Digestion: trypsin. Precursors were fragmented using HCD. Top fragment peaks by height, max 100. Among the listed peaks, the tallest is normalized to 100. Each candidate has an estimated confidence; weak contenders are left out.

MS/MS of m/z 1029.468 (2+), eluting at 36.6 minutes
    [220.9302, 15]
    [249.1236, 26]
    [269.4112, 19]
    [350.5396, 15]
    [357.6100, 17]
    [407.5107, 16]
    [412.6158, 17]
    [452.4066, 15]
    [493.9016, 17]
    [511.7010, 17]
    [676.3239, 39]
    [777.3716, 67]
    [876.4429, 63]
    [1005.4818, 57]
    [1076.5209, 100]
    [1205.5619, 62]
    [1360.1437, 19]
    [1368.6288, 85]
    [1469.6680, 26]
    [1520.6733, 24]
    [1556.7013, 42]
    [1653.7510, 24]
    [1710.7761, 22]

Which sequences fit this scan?
FEAGPSTYEAEVTGEESVR
Reliability: secure, 99%

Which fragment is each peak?
676.3239 is y6; 777.3716 is y7; 876.4429 is y8; 1005.4818 is y9; 1076.5209 is y10; 1205.5619 is y11; 1368.6288 is y12; 1469.6680 is y13; 1556.7013 is y14; 1653.7510 is y15; 1710.7761 is y16; 249.1236 is a2

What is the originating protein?
Diaminopimelate epimerase (dapF, Q8KAX9), residues 91 to 109.

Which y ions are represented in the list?
y6, y7, y8, y9, y10, y11, y12, y13, y14, y15 and y16.

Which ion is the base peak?
Peak m/z 1076.5209 -> y10: the last 10 residues (AEVTGEESVR), charge 1+.

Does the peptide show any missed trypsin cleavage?
Zero.